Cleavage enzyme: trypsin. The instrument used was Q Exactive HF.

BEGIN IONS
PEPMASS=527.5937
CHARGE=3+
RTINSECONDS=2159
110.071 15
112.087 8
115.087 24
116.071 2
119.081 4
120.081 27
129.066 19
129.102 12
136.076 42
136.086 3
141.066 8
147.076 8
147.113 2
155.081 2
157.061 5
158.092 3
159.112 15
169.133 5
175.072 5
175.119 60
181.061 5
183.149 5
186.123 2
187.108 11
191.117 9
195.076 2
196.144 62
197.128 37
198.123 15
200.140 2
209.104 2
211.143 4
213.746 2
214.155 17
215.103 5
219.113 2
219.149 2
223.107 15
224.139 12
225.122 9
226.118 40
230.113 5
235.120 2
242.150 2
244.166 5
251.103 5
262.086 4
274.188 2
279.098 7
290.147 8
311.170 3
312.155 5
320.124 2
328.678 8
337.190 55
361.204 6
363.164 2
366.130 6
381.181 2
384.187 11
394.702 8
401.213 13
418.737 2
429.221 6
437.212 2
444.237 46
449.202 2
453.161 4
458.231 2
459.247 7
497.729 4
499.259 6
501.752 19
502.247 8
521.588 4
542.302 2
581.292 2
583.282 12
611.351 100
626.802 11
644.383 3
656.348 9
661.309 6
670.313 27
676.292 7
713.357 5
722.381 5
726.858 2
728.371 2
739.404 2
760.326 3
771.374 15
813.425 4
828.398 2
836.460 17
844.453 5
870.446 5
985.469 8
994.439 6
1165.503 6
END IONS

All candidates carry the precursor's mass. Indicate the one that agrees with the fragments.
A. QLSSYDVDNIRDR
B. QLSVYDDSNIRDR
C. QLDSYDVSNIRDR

Chosen: A (QLSSYDVDNIRDR).

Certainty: 99%
Fragment annotation:
- y1+, 175.119
- y5++, 337.190
- y7++, 444.237
- imm(Y), 136.076
- y11++, 670.313
- y8++, 501.752
- a2+, 214.155
- y6-NH3+, 771.374
- y9++, 583.282
- b2-H2O+, 224.139
- y10++, 626.802
- b2-NH3+, 225.122
- y5-NH3+, 656.348
- y6++, 394.702
- y8-NH3+, 985.469
- y2+, 290.147
- y5-NH3++, 328.678
- imm(R-NH3), 112.087
- b6-H2O+, 676.292
- y3-NH3+, 429.221
- internal SYD, 366.130
- y11-H2O++, 661.309
- internal DNIR, 499.259
- b3-NH3+, 312.155
- y7-NH3+, 870.446
- prec-H2O+++, 521.588
- internal SSYD, 453.161
- b3-H2O+, 311.170
- y1-NH3+, 158.092
- y4-NH3+, 542.302
- y12++, 726.858
- b2+, 242.150